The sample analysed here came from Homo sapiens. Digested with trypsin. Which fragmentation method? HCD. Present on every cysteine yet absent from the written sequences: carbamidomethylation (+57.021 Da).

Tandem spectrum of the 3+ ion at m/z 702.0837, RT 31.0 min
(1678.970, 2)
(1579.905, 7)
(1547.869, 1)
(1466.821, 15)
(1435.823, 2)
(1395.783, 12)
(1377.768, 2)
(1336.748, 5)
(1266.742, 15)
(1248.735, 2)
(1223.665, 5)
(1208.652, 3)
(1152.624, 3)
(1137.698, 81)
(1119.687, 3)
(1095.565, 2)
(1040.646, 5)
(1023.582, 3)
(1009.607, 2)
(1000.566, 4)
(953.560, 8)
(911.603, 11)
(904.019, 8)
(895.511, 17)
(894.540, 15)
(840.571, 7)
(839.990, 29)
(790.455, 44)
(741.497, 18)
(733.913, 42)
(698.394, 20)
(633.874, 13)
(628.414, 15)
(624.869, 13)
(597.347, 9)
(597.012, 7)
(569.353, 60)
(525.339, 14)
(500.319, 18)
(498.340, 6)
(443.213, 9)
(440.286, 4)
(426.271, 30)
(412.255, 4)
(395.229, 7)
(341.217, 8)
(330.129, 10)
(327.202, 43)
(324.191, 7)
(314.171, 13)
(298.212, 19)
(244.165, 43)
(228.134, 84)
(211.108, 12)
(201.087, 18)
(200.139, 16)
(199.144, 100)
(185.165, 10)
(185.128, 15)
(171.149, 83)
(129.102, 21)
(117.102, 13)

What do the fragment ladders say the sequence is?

Precursor m/z 702.0837, charge 3+, neutral mass 2103.229 Da.

The y series goes from the C-terminus, and its starting value is water plus a proton (19.018):
y2 244.165: +225.147 = a gap consistent with K + P
y? 500.319: +256.154 = a gap consistent with K + Q
y? 628.414: +128.095 = K
y? 741.497: +113.083 = L/I
y? 840.571: +99.074 = V
y? 911.603: +71.032 = A
y? 1040.646: +129.043 = E
y? 1137.698: +97.052 = P
y? 1266.742: +129.044 = E
y? 1395.783: +129.041 = E
y? 1466.821: +71.038 = A
y? 1579.905: +113.084 = L/I
y? 1678.970: +99.065 = V
Step from the last y ion to MH+: 425.27 = residues not identified by this step

Starting from a proton (1.007), the b series reads from the N-terminus:
b2 199.144: +198.137 = tentatively V + V
b3 298.212: +99.068 = V
b4 426.271: +128.059 = Q
b5 525.339: +99.068 = V

Putting the steps together: <198.137>VQVLAEEPEAVLK<256.154><225.147>. This is not a full sequence. Mass does not tell L from I, so L stands for either.

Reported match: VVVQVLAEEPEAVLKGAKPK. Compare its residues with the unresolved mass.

Gap 198.137 -> VV (198.137)
Gap 256.154 -> GAK (256.154)
Gap 225.147 -> PK (225.148)
Peptide mass: 2103.230 Da (calculated).

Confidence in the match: near certain
Assignments: 129.102: y1-18 | 171.149: a2 | 185.128: int. LA | 199.144: b2 | 200.139: int. AK | 201.087: int. AE | 228.134: int. VQ | 244.165: y2 | 298.212: b3 | 314.171: int. LAE | 327.202: int. VVQ | 330.129: int. AEE | 341.217: int. QVL | 412.255: int. QVLA | 426.271: b4 | 440.286: int. VQVL | 443.213: int. LAEE | 500.319: y5 | 525.339: b5 | 569.353: y11(2+) | 624.869: y12-18(2+) | 628.414: y6 | 633.874: y12(2+) | 698.394: y13(2+) | 733.913: y14(2+) | 741.497: y7 | 790.455: y15(2+) | 839.990: y16(2+) | 840.571: y8 | 895.511: y17-17(2+) | 904.019: y17(2+) | 911.603: y9 | 953.560: y18(2+) | 1040.646: y10 | 1119.687: y11-18 | 1137.698: y11 | 1248.735: y12-18 | 1266.742: y12 | 1377.768: y13-18 | 1395.783: y13 | 1466.821: y14 | 1579.905: y15 | 1678.970: y16